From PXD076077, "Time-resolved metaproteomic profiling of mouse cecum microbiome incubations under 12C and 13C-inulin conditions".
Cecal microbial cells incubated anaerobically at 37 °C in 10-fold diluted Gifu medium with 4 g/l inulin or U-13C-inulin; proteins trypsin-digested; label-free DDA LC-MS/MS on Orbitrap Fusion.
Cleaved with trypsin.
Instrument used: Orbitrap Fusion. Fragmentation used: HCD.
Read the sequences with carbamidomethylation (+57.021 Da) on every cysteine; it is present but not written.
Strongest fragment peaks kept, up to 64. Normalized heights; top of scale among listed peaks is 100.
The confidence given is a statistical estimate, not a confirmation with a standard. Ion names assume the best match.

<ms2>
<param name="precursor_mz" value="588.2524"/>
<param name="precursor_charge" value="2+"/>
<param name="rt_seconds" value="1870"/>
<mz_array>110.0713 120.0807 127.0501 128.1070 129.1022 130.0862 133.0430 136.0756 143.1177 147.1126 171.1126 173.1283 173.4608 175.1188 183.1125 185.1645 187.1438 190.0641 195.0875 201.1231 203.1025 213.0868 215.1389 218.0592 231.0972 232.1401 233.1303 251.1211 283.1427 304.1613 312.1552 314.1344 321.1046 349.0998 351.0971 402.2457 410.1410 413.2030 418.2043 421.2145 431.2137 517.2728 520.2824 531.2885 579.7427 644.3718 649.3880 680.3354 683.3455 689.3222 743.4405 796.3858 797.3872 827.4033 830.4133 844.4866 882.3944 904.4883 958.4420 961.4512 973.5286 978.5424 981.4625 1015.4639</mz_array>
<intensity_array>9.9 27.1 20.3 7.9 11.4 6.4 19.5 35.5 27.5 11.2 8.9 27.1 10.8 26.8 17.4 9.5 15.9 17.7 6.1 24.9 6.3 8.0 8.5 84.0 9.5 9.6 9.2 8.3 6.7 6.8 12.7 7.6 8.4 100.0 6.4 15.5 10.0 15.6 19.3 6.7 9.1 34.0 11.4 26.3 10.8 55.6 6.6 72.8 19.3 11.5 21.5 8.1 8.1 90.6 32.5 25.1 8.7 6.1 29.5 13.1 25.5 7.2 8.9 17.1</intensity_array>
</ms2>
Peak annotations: imm(F) at 120.0807 | a1 at 133.0430 | imm(Y) at 136.0756 | y1 at 175.1188 | a2 at 190.0641 | b2 at 218.0592 | y2 at 304.1613 | a3 at 321.1046 | b3 at 349.0998 | y3 at 418.2043 | y4 at 517.2728 | p-NH3++ at 579.7427 | y5 at 680.3354 | y6 at 827.4033 | y7 at 958.4420 | y8 at 1015.4639
Top candidate: CGMFYVNER (99%)
Modifications: only the fixed ones
Theoretical neutral mass: 1174.4900 Da
Precursor error: +0.3 ppm
Cleavages seen: 8 of 8
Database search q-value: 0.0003
Neutral mass: 1174.490 Da